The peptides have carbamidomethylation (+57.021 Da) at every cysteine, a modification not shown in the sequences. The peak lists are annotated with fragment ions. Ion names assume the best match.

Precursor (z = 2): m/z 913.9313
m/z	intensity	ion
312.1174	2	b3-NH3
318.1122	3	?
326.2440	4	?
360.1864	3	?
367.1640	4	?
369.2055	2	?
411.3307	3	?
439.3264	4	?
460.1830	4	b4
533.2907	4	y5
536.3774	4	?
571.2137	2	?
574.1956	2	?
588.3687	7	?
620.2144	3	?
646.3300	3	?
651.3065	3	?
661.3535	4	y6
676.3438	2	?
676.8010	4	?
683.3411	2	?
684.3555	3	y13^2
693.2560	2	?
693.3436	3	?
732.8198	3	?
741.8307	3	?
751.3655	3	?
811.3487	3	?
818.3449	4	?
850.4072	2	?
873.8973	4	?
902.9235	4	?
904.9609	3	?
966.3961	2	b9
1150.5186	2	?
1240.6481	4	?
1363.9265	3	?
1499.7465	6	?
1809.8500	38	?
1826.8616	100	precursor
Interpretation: QAEMEGAVQSIQGELSK with a sodium ion in place of a proton (+21.982 Da); the site is not settled [0.40]
Observed mass: 1825.848 Da

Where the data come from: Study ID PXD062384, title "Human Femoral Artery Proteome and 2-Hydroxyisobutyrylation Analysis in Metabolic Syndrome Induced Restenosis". Taxon: Homo sapiens. The digesting enzyme was trypsin. The instrument used was timsTOF Pro. Fragment peaks have been charge-reduced to 1+ wherever their charge could be determined.